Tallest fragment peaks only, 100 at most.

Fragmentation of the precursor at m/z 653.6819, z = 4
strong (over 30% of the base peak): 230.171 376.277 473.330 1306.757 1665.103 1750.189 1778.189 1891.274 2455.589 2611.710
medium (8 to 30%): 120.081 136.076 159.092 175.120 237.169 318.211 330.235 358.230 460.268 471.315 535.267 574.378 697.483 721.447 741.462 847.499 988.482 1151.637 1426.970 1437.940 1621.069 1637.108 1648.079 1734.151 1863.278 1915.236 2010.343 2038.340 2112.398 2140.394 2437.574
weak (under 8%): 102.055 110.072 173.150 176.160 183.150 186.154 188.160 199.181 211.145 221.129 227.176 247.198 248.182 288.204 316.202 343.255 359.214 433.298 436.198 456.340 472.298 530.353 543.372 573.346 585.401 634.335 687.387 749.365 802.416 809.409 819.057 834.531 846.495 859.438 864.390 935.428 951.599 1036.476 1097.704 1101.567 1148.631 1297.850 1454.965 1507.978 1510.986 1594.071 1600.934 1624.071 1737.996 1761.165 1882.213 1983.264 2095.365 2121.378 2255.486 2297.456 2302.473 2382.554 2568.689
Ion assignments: 120.081 [imm F], 183.150 [int(LP-CO)], 199.181 [int(IL-CO)], 211.145 [int(LP)], 227.176 [int(IL)], 230.171 [whole tag], 237.169 [y2++], 330.235 [a1], 358.230 [b1], 376.277 [y1], 471.315 [b2], 473.330 [y2], 574.378 [y3], 697.483 [b4], 721.447 [y4], 834.531 [y5], 1097.704 [b7], 1426.970 [a8], 1437.940 [b8-NH3], 1454.965 [b8], 1637.108 [a10], 1648.079 [b10-NH3], 1665.103 [b10], 1750.189 [a11], 1761.165 [b11-NH3], 1778.189 [b11], 1863.278 [a12], 1891.274 [b12], 1915.236 [y12], 2010.343 [a13], 2038.340 [b13], 2121.378 [b14-H2O], 2611.710 [precursor]
Best hit: (+229.16)-QILLPFRK(+229.16)PLIIFTPK(+229.16)
Match confidence: near certain, 99%
Alternatives: n/a
Calculated mass: 2610.6962 Da
Error: +0.9 ppm
Bonds covered: 11 of 15

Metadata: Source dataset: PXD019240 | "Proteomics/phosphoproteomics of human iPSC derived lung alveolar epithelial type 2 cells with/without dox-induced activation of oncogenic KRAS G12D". Source organism: Homo sapiens. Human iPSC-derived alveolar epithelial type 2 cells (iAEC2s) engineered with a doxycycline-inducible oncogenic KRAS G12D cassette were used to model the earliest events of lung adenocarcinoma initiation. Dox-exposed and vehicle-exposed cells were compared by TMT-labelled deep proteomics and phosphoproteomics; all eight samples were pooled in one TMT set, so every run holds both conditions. Sample conditions: strain: iPSC line with NKX2-1 GFP and SFTPC tdTomato reporters; material: iPSC-derived alveolar epithelial type 2 cells; genotype: doxycycline-inducible KRAS G12D in AAVS1; extract: whole proteome; tmt mix: doxycycline vs vehicle. Digestion was done with trypsin. Tandem mass spectra were obtained on Q Exactive HF-X. Fragment m/z values are singly charged equivalents where a charge could be assigned, and as recorded otherwise.